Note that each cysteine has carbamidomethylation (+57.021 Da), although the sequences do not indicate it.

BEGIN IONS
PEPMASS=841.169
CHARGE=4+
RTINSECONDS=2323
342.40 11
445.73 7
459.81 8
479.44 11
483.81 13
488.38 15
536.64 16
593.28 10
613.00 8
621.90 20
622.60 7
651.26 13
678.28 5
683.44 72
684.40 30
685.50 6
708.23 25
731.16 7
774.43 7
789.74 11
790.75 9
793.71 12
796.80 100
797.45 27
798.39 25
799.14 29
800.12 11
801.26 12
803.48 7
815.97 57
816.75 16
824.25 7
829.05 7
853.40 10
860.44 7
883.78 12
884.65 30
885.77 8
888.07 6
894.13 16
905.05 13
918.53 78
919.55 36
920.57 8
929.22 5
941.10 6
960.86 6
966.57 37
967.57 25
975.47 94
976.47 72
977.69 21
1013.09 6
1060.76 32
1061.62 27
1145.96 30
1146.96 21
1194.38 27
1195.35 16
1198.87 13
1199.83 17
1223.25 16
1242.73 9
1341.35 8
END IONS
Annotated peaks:
683.44 → y7
342.40 → y7^2
966.57 → y10
483.81 → y10^2
1060.76 → y23^2
1194.38 → y26^2
796.80 → y26^3
960.86 → y32^3
651.26 → b7
918.53 → b10
459.81 → b10^2
975.47 → b11
488.38 → b11^2
593.28 → b13^2
1242.73 → b14
621.90 → b14^2
941.10 → b21^2
1198.87 → b27^2
894.13 → b30^3
853.40 → y9 or y28^3
883.78 → b20^2 or y19^2
1145.96 → y25^2 or b26-H2O^2
684.40 → y7 M+1
919.55 → b10 M+1
967.57 → y10 M+1
Candidates:
1) DGPRGPAGPIGPP[Oxidation]GPAGQP[Oxidation]GDKGEGGSP[Oxidation]GLP[Oxidation]GIAGPR | 35%
2) none of these | 65%
Measured neutral mass: 3360.647 Da

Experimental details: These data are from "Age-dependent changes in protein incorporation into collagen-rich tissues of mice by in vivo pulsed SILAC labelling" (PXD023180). Species sampled: Mus musculus. Experimental condition: treatment: pulsed SILAC heavy lysine diet. Peptides were produced with trypsin as the protease. Fragmentation was carried out by CID. Low-resolution MS/MS; allow 0.5 m/z on fragment masses.